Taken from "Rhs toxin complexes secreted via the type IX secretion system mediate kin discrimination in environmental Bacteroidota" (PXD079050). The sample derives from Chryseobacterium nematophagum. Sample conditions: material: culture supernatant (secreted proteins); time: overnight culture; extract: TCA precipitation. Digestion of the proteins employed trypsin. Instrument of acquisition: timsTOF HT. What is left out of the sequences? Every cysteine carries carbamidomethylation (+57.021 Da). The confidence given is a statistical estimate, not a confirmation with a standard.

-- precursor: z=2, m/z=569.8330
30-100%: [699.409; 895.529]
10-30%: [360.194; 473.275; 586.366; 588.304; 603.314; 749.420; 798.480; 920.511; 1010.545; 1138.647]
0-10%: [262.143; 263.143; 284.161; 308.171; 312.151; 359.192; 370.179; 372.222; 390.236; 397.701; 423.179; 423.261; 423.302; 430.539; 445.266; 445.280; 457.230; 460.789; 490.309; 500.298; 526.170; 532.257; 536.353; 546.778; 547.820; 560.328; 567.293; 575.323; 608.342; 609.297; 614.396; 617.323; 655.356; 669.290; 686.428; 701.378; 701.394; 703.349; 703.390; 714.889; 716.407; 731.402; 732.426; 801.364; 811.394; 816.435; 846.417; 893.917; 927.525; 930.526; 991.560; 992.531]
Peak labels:
y3 +LYK	423.261
y4 +L	536.353
y5 +Y	699.409
y6 +V	798.480
y7 +P	895.529
y8 +D	1010.545
b5	603.314
b6 +L	716.407
b8 +LY	992.531
a5	575.323
p	1138.647
PVY internal	360.194
YLL internal	390.236
PVYL internal	473.275
PVYLLY internal	749.420
Shortlist: {"KDPVYLLYK": 0.99}
PTMs: none
Theoretical neutral mass: 1137.6434 Da
Precursor error: +7.1 ppm
Cleavages seen: 7 of 8
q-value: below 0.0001
Protein's organism: Chryseobacterium nematophagum
Neutral mass: 1137.651 Da
Residues the ladder does not order: L7-Y8